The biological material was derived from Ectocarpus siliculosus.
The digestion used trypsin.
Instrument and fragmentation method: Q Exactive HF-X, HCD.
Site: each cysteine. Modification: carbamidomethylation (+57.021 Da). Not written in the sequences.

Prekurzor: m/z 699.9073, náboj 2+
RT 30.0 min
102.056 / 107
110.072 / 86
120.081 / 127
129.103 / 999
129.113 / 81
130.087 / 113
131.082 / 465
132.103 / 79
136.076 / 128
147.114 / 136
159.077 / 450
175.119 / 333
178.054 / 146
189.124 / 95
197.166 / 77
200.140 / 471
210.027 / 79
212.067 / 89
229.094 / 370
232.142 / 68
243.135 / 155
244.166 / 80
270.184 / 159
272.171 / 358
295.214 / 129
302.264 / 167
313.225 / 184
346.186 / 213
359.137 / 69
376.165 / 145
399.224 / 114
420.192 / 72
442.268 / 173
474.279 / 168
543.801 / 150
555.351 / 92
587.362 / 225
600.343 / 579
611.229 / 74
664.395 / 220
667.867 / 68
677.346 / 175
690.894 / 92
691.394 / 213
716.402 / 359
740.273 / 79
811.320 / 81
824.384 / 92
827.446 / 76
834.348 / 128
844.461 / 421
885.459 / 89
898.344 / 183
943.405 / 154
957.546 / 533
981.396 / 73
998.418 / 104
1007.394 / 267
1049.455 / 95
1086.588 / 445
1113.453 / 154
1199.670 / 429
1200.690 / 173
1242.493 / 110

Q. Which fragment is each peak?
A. 102.06 -> imm(E), 129.11 -> imm(R), 175.12 -> y1, 200.14 -> b2, 232.14 -> y2, 243.14 -> LE internal, 295.21 -> b3-H2O, 313.23 -> b3, 346.19 -> y3, 442.27 -> b4, 474.28 -> y4, 543.80 -> y9 2+, 555.35 -> b5, 587.36 -> y5, 600.34 -> y10 2+, 664.40 -> y11 2+, 690.89 -> precursor-H2O 2+, 691.39 -> precursor-NH3 2+, 716.40 -> y6, 827.45 -> y7-NH3, 844.46 -> y7, 957.55 -> y8, 1086.59 -> y9, 1199.67 -> y10

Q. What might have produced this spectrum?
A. AKLELQEIKNGR (confidence 99%)

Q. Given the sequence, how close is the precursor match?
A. The m/z should be 699.9068 in theory, so the error is +0.7 ppm.

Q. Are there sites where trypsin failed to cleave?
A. 2 found, after K2 and K9.